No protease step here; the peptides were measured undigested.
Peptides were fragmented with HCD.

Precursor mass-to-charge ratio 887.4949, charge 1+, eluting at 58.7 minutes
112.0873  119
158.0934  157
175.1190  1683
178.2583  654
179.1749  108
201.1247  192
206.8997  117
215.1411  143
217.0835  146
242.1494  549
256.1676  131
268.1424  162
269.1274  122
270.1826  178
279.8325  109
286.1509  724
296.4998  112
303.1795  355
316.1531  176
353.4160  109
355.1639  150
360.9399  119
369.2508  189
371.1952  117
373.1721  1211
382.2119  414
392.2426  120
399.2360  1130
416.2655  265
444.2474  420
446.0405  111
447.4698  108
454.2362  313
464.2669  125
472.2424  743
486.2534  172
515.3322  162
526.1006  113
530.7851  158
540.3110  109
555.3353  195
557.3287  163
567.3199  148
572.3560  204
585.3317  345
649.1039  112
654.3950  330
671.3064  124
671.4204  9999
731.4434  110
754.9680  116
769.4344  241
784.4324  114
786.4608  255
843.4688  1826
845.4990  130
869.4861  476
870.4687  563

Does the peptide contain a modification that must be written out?
No, none to report.

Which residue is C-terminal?
R = arginine.

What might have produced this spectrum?
TDVGVLQR, probability 0.99

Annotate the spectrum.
{"175.1190": "y1", "303.1795": "y2", "416.2655": "y3", "515.3322": "y4", "572.3560": "y5", "671.4204": "y6", "786.4608": "y7", "217.0835": "b2", "316.1531": "b3", "373.1721": "b4", "472.2424": "b5", "585.3317": "b6", "555.3353": "y5-NH3", "654.3950": "y6-NH3", "769.4344": "y7-NH3", "355.1639": "b4-H2O", "454.2362": "b5-H2O", "567.3199": "b6-H2O", "444.2474": "a5", "869.4861": "precursor-H2O", "870.4687": "precursor-NH3", "242.1494": "int LQ", "256.1676": "int VGV", "270.1826": "int GVL", "369.2508": "int VGVL", "371.1952": "int DVGV", "112.0873": "imm. R-NH3"}